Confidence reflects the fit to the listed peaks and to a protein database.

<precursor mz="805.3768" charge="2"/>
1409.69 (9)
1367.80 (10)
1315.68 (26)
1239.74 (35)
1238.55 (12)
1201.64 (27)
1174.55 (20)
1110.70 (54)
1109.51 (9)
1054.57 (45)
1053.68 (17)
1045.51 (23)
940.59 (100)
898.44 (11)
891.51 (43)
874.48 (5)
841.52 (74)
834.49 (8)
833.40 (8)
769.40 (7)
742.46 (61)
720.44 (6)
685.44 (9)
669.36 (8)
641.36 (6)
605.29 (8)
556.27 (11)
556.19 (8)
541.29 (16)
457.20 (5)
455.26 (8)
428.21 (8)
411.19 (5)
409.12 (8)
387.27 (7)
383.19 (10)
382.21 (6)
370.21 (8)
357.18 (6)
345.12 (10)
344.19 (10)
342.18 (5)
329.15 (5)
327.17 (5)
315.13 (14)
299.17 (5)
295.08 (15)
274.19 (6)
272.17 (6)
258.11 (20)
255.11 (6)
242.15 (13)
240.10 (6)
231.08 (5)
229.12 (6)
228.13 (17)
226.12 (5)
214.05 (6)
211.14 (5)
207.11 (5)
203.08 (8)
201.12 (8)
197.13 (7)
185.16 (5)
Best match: M(ox)M(ox)NFYGNFSVLVR
Conf.: 99%
Chemical formula: C72H108N18O20S2 | Monoisotopic mass: 1608.7429 Da | Matched intensity: 23% | Cleavages seen: 8 of 12 | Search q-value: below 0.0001 | Source protein: Probable glycine dehydrogenase (decarboxylating) subunit 2 (gcvPB, Q8KAN3) | Protein positions: 324-336 | Order taken from the database: F8-V10, V12-R13
Ion assignments: {"y9": 1054.57, "y8": 891.51, "y10": 1201.64, "y11": 1315.68, "b2": 295.08, "b3-64": 345.12, "y7": 834.49, "b4": 556.19, "b3": 409.12, "y3": 387.27, "y6": 720.44, "y2": 274.19, "b2-64": 231.08, "y8-17": 874.48}

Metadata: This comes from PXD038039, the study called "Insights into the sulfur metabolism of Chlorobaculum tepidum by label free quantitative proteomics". The sample comes from Chlorobaculum tepidum TLS. Digest: trypsin. The spectra were recorded with HCD fragmentation.